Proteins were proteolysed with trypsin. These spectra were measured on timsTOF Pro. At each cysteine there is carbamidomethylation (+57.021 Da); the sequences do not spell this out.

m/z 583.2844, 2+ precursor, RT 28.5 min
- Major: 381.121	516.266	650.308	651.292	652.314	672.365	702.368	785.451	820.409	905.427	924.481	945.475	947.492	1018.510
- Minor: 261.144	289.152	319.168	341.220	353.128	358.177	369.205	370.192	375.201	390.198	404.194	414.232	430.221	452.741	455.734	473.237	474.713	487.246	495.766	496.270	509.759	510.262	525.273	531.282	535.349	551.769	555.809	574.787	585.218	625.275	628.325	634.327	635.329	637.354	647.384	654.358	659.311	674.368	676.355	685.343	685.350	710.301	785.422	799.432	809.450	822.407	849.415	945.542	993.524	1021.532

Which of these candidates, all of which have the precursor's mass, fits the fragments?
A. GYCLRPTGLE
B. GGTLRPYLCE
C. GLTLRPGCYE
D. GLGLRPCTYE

It is A, GYCLRPTGLE.

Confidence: confident, 99%
Identified fragments:
261.144	y2
516.266	y5
672.365	y6
785.451	y7
945.475	y8
381.121	b3
650.308	b5
905.427	b8
1018.510	b9
509.759	b9^2+
654.358	y6-18
353.128	a3
430.221	int CLR